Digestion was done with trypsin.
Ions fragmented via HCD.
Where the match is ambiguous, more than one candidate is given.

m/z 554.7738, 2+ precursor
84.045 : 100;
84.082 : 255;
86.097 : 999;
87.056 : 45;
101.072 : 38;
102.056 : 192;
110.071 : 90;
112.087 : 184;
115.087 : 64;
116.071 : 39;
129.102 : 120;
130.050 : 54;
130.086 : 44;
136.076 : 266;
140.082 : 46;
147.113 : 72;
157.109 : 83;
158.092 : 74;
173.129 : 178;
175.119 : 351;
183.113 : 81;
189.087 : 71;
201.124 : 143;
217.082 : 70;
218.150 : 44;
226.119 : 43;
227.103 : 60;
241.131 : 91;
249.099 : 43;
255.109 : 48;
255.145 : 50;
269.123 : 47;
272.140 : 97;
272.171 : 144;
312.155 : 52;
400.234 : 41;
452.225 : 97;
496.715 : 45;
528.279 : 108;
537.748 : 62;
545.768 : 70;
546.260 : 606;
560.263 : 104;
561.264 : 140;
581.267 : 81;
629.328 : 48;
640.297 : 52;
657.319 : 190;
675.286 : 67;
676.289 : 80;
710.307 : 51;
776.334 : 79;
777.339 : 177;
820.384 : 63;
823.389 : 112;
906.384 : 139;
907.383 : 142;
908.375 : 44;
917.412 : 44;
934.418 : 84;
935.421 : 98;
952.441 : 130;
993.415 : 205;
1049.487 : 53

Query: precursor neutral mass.
Taking the proton mass 1.00728 off the m/z and then multiplying by 2 gives 1107.533 Da.

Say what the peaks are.
175.119	y1 +R
452.225	y3 +YN
581.267	y4 +E
710.307	y5 +E
823.389	y6 +I
952.441	y7 +E
528.279	b4
657.319	b5 +E
820.384	b6 +Y
934.418	b7 +N
157.109	y1-H2O
158.092	y1-NH3
935.421	y7-NH3
269.123	b2-NH3
640.297	b5-NH3
917.412	b7-NH3
629.328	a5
545.768	parent-H2O++
546.260	parent-NH3++
84.045	imm E-H2O
86.097	imm L/I
87.056	imm N
102.056	imm E
112.087	imm R-NH3
136.076	imm Y

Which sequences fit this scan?
  REIEEYNR [99%]